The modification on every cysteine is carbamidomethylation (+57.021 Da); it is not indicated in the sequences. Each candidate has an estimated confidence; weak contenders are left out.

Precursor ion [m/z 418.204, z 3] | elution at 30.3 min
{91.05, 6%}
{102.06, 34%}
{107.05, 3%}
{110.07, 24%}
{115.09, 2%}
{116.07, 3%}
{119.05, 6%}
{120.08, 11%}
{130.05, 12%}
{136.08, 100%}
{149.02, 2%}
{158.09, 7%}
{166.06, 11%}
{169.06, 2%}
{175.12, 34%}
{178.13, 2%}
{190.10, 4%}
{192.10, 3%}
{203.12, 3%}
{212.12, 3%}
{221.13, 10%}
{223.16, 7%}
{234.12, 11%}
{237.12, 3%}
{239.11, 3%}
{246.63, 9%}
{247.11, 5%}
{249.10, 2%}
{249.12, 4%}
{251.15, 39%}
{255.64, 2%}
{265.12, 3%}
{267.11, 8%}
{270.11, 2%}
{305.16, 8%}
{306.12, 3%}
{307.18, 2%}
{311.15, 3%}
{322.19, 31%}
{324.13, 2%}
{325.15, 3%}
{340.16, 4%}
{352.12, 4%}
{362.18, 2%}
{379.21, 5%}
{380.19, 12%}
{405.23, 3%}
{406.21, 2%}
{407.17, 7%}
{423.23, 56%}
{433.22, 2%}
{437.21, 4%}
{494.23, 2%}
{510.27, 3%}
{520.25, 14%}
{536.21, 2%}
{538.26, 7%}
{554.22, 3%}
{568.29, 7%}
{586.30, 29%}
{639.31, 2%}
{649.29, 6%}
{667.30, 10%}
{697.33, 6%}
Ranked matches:
1. LHEGTEYTFR - 0.99
Modified residues: none
Theoretical neutral mass: 1251.5884 Da
Bonds covered: 8 of 9
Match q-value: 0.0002
Precursor neutral mass: 1251.590 Da
Residues whose order the peaks leave open: L1-H2
Peak assignments:
{91.05, 6%} (none)
{102.06, 34%} (imm(E))
{107.05, 3%} (none)
{110.07, 24%} (imm(H))
{115.09, 2%} (none)
{116.07, 3%} (none)
{119.05, 6%} (none)
{120.08, 11%} (imm(F))
{130.05, 12%} (none)
{136.08, 100%} (imm(Y))
{149.02, 2%} (none)
{158.09, 7%} (y1-NH3)
{166.06, 11%} (none)
{169.06, 2%} (none)
{175.12, 34%} (y1)
{178.13, 2%} (none)
{190.10, 4%} (none)
{192.10, 3%} (none)
{203.12, 3%} (y3-H2O 2+)
{212.12, 3%} (y3 2+)
{221.13, 10%} (internal TF-CO)
{223.16, 7%} (a2)
{234.12, 11%} (none)
{237.12, 3%} (internal YT-CO)
{239.11, 3%} (internal HE-CO)
{246.63, 9%} (none)
{247.11, 5%} (internal YT-H2O)
{249.10, 2%} (internal HE-H2O)
{249.12, 4%} (internal TF)
{251.15, 39%} (b2)
{255.64, 2%} (none)
{265.12, 3%} (internal YT)
{267.11, 8%} (internal HE)
{270.11, 2%} (none)
{305.16, 8%} (y2-NH3)
{306.12, 3%} (internal HEG-H2O)
{307.18, 2%} (none)
{311.15, 3%} (none)
{322.19, 31%} (y2)
{324.13, 2%} (internal HEG)
{325.15, 3%} (b6-H2O 2+)
{340.16, 4%} (none)
{352.12, 4%} (none)
{362.18, 2%} (b3-H2O)
{379.21, 5%} (none)
{380.19, 12%} (b3)
{405.23, 3%} (y3-H2O)
{406.21, 2%} (y3-NH3)
{407.17, 7%} (none)
{423.23, 56%} (y3)
{433.22, 2%} (none)
{437.21, 4%} (b4)
{494.23, 2%} (none)
{510.27, 3%} (a5)
{520.25, 14%} (b5-H2O)
{536.21, 2%} (none)
{538.26, 7%} (b5)
{554.22, 3%} (none)
{568.29, 7%} (y4-H2O)
{586.30, 29%} (y4)
{639.31, 2%} (a6)
{649.29, 6%} (b6-H2O)
{667.30, 10%} (b6)
{697.33, 6%} (y5-H2O)

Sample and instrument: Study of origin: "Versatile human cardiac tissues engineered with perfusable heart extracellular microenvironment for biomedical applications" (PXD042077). Derived from Sus scrofa domesticus. Experimental condition: material: decellularized heart extracellular matrix hydrogel. Digest: trypsin. The peptide ions were fragmented by HCD; the mass spectrometer was Q Exactive HF.